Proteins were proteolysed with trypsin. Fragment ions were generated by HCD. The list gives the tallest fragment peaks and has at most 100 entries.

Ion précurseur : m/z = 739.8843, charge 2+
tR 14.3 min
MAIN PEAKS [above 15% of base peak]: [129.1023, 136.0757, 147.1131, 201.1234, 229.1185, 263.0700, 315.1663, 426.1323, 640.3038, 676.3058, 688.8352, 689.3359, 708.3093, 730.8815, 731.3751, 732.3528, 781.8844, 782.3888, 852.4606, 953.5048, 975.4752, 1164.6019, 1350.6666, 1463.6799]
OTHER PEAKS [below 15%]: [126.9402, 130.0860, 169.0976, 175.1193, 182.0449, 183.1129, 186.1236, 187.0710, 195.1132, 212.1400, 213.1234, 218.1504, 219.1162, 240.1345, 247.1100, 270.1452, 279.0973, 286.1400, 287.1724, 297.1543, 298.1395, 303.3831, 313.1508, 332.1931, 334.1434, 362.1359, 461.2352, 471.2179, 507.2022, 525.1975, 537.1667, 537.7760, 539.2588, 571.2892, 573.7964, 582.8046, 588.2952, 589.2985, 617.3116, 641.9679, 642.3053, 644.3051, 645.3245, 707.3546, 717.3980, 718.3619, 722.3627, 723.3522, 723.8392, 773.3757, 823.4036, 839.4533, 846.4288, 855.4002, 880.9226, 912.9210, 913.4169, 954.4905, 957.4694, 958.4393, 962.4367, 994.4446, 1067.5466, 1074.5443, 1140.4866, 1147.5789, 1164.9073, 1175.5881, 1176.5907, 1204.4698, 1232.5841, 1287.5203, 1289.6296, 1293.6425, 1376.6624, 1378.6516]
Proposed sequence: KGEPNTIVTSYNR (prob. 0.99)
Theoretical neutral mass: 1477.7525 Da | Precursor mass error: +1.0 ppm | Cleavages seen: 9 of 12 | Precursor neutral mass: 1477.754 Da | Order not shown by the fragments: I7-V8, S10-N12
Ions assigned:
  136.08 immonium Y
  169.10 b2-NH3
  175.12 y1
  186.12 b2
  287.17 a3
  297.15 b3-H2O
  298.14 b3-NH3
  313.15 PNT internal
  315.17 b3
  539.26 y4
  573.80 y10-H2O^2
  582.80 y10^2
  640.30 y5
  730.88 precursor-H2O^2
  731.38 precursor-NH3^2
  852.46 y7
  953.50 y8
  1067.55 y9
  1147.58 y10-NH3
  1164.60 y10
  1293.64 y11
  1350.67 y12